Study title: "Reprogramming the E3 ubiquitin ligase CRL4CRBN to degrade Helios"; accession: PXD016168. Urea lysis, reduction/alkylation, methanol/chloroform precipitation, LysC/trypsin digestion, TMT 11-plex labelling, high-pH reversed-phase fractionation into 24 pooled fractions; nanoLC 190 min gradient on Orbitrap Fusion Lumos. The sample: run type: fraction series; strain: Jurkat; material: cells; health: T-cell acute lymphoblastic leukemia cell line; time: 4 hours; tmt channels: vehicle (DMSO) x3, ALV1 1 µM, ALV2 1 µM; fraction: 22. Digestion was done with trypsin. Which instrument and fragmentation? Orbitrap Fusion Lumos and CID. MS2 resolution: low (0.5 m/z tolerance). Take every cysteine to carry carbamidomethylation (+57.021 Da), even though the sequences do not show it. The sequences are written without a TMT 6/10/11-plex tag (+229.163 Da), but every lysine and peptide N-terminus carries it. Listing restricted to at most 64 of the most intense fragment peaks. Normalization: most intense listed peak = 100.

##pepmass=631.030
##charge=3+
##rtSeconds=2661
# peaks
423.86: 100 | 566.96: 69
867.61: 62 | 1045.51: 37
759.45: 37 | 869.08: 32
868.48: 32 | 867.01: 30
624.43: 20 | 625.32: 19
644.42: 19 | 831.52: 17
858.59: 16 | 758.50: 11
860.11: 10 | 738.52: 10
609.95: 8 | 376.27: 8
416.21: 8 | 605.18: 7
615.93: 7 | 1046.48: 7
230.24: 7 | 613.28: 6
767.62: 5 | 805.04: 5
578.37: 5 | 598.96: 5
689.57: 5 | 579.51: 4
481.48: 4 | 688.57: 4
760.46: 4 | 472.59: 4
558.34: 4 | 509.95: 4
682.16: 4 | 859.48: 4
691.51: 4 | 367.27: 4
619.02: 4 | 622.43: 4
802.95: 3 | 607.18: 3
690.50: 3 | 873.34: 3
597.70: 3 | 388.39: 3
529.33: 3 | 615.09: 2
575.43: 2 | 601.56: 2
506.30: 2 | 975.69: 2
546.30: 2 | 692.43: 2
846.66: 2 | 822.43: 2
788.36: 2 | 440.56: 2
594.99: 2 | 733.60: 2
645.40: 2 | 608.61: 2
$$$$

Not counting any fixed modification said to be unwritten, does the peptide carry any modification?
No modifications to list.

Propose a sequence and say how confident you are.
GELDDNGDLKK (99%)

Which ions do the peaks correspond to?
367.27 y2^2
376.27 y1
416.21 b2
423.86 y3^2
481.48 y4^2
509.95 y5^2
529.33 b3
566.96 y6^2
624.43 y7^2
644.42 b4
645.40 b4 M+1
682.16 y8^2
733.60 y2
738.52 y9^2
758.50 b10^2
759.45 b5
760.46 b5 M+1
802.95 y10^2
846.66 y3
1045.51 b8
1046.48 b8 M+1

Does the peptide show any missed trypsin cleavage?
The number of missed sites is 1: after K10.

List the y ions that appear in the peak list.
y1, y2, y3, y4, y5, y6, y7, y8, y9 and y10.

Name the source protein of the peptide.
INO80 complex subunit B (INO80B, Q9C086), residues 159 to 169.